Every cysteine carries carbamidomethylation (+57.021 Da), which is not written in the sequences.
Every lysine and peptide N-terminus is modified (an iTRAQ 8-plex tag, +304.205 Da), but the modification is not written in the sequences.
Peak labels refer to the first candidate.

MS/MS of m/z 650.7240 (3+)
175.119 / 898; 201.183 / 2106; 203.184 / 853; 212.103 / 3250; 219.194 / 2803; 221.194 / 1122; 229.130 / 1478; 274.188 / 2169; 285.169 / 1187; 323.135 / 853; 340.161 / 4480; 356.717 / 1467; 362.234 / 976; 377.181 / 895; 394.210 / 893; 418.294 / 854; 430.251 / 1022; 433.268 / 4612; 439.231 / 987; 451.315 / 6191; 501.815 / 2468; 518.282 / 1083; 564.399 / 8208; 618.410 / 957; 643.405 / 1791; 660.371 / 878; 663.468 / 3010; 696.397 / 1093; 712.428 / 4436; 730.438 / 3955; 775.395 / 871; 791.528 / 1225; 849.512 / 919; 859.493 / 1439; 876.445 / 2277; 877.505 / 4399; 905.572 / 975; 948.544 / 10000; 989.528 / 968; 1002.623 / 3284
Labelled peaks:
  451.315 y1 +K
  564.399 y2 +I
  663.468 y3 +V
  791.528 y4 +Q
  905.572 y5 +N
  1002.623 y6 +P
  501.815 y6 2+
  362.234 b1 +G
  433.268 b2 +A
  643.405 b4 +PL
  730.438 b5 +S
  877.505 b6 +F
  948.544 b7 +A
  274.188 y2-NH3 2+
  712.428 b5-H2O
  859.493 b6-H2O
  849.512 a6
  212.103 PN internal
  340.161 PNQ internal
  439.231 PNQV internal
Proposed peptide: GAPLSFAPNQVIK
Estimated probability: 99%
Modified residues: only the fixed ones | Formula: C76[13C]14H148N22[15N]2O23 | Monoisotopic mass: 1949.1560 Da | Error: -3.0 ppm | Cleavages seen: 11 of 12 | Precursor neutral mass: 1949.150 Da | Stretches of unproven order: P3-L4

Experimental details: Species sampled: Phaeodactylum tricornutum. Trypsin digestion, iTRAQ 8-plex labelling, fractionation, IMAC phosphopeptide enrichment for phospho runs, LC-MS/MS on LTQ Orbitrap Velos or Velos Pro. The sample: material: cells; fraction: fraction 2. Which instrument? LTQ Orbitrap Velos.